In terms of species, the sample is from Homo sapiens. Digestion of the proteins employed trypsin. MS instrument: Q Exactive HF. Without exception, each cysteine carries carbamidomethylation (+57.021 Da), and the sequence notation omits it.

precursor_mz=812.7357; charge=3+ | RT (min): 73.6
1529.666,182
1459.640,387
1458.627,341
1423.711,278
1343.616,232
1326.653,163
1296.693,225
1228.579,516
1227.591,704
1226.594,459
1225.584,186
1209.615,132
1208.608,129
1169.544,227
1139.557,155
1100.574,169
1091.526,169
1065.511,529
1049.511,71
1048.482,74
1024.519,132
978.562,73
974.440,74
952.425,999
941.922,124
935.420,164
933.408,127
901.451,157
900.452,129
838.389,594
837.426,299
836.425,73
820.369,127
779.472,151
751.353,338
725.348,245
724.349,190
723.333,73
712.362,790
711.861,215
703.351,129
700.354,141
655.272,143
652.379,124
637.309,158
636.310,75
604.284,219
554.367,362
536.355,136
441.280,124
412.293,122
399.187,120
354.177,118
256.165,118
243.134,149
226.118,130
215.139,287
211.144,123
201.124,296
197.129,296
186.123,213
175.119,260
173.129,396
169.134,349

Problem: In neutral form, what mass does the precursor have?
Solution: The expression (m/z − 1.00728) × 3 evaluates to 2435.185 Da.

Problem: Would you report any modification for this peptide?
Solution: Yes. On the peptide: deamidation on N11.

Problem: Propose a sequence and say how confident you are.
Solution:
- AALGKLPQQAN[+0.9840]DYLNSFNWER: high

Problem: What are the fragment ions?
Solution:
y1: 175.119
y4: 604.284
y5: 751.353
y6: 838.389
y7: 952.425
y8: 1065.511
y9: 1228.579
y10: 1343.616
y11: 1458.627
y12: 1529.666
y15^2: 941.922
b3: 256.165
b5: 441.280
b6: 554.367
b8: 779.472
b10: 978.562
y6-H2O: 820.369
y8-NH3: 1048.482
y15-NH3^2: 933.408
b6-H2O: 536.355
internal-PQQ: 354.177
internal-LGKL: 412.293
internal-PQQAN[+0.9840]D: 655.272
y11 isotope: 1459.640

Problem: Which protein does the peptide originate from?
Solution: Apolipoprotein B-100 (APOB, P04114), residues 2113 to 2133.